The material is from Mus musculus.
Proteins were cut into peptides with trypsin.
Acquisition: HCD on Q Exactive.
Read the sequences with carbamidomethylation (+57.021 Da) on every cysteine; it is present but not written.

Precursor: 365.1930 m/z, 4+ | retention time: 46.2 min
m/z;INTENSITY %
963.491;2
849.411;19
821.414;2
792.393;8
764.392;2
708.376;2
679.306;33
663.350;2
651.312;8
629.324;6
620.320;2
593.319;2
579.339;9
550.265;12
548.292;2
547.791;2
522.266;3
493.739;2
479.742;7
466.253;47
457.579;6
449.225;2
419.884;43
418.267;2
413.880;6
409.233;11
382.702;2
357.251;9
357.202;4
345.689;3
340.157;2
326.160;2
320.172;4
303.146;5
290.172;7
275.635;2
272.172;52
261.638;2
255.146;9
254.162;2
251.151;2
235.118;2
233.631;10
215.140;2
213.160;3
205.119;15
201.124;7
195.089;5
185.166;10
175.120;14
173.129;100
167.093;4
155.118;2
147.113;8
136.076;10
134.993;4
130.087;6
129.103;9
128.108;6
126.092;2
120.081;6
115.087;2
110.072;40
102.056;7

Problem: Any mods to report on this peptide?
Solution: None to report.

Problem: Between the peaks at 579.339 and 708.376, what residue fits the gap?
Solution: The spacing comes out at 129.037. That corresponds to glutamate (E), residue mass 129.043.

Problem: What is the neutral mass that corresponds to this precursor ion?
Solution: Neutral mass = 4 × (m/z − 1.00728) = 1456.743 Da.

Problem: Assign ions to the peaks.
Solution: {"102.06": "imm E", "110.07": "imm H", "136.08": "imm Y", "167.09": "int. GH-CO", "173.13": "a2", "175.12": "y1", "195.09": "int. GH", "201.12": "b2", "205.12": "y3 2+", "233.63": "y4 2+", "235.12": "int. HP", "254.16": "y2-H2O", "255.15": "y2-NH3", "272.17": "y2", "290.17": "y5 2+", "320.17": "int. YR", "345.69": "y6-H2O 2+", "409.23": "y3", "419.88": "y10 3+", "449.23": "y4-NH3", "457.58": "y11 3+", "466.25": "y4", "547.79": "y9 2+", "548.29": "y9 2+ isotope", "550.27": "int. YRTE", "579.34": "y5", "620.32": "y10-H2O 2+", "629.32": "y10 2+", "708.38": "y6"}

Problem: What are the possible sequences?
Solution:
1. SLYRTEELGHPR, 99%

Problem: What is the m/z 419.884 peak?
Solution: The ion at m/z 419.884 is y10 3+, corresponding to the last 10 residues (YRTEELGHPR), charge 3+.

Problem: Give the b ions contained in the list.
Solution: b2.

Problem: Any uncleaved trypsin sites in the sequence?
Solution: Cleavage was missed after R4, for a total of 1.

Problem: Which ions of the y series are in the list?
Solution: y1, y2, y3, y4, y5, y6, y9, y10 and y11.